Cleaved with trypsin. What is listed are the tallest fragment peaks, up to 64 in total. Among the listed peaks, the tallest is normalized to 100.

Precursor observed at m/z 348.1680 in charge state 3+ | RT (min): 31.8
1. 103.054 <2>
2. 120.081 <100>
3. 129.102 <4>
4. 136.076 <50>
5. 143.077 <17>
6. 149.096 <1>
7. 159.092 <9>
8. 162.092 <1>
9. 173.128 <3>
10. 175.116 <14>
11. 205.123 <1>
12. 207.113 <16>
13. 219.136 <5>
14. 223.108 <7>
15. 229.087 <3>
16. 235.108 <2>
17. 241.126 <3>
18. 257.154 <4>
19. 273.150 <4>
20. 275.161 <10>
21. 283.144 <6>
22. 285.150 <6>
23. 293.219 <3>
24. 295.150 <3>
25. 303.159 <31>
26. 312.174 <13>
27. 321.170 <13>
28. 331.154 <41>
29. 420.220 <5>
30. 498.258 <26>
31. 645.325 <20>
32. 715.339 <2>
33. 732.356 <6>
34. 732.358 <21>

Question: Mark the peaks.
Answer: y1 +R 175.116; y2 +H 312.174; y3 +W 498.258; y4 +F 645.325; y5 +S 732.358; y2-NH3 295.150; y5-NH3 715.339; a2 283.144; int(SF-CO) 207.113; int(SF) 235.108; Imm-F 120.081; Imm-Y 136.076; Imm-W 159.092

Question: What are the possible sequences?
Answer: FYSFWHR, probability 99%

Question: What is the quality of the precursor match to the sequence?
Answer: By calculation the m/z is 348.1680, which means an error of +0.1 ppm.

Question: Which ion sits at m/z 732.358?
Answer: Ion: y5. m/z: 732.358. Corresponds to the last 5 residues (SFWHR), charge 1+.